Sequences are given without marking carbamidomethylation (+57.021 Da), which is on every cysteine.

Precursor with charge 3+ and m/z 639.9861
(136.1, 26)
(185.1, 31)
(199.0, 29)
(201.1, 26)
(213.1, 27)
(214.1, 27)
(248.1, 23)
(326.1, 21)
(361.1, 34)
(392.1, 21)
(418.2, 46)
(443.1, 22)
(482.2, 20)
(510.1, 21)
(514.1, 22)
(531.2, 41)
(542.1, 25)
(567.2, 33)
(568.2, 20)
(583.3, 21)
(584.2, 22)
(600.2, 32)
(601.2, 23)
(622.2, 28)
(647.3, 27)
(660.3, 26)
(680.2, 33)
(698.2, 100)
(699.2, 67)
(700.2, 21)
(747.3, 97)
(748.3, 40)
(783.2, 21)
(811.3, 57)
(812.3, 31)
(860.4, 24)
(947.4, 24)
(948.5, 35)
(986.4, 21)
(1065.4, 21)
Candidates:
  GVHSEGMICSLSELGLTK, 99%
Chemical formula: C80H136N22O28S2
Bond coverage: 12 of 17
From protein: Phenylalanine--tRNA ligase beta subunit (pheT, Q113M0)
Precursor neutral mass: 1916.936 Da
Fragment ions:
(136.1, 26) = ?
(185.1, 31) = ?
(199.0, 29) = ?
(201.1, 26) = ?
(213.1, 27) = ?
(214.1, 27) = ?
(248.1, 23) = y2
(326.1, 21) = ?
(361.1, 34) = y3
(392.1, 21) = ?
(418.2, 46) = y4
(443.1, 22) = ?
(482.2, 20) = a5
(510.1, 21) = b5
(514.1, 22) = y5-NH3
(531.2, 41) = y5
(542.1, 25) = ?
(567.2, 33) = b6
(568.2, 20) = ?
(583.3, 21) = ?
(584.2, 22) = ?
(600.2, 32) = ?
(601.2, 23) = ?
(622.2, 28) = ?
(647.3, 27) = ?
(660.3, 26) = y6
(680.2, 33) = b7-H2O
(698.2, 100) = b7
(699.2, 67) = ?
(700.2, 21) = ?
(747.3, 97) = y7
(748.3, 40) = y7 13C
(783.2, 21) = a8
(811.3, 57) = b8
(812.3, 31) = b8 13C
(860.4, 24) = y8
(947.4, 24) = y9
(948.5, 35) = ?
(986.4, 21) = ?
(1065.4, 21) = ?

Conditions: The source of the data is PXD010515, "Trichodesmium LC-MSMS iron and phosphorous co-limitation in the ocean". Source organism: Trichodesmium erythraeum IMS101. Conditions of this sample: strain: IMS101. Proteins were proteolysed with trypsin. Mass spectrometer: Orbitrap Fusion. Expect fragment mass errors of up to 0.5 m/z.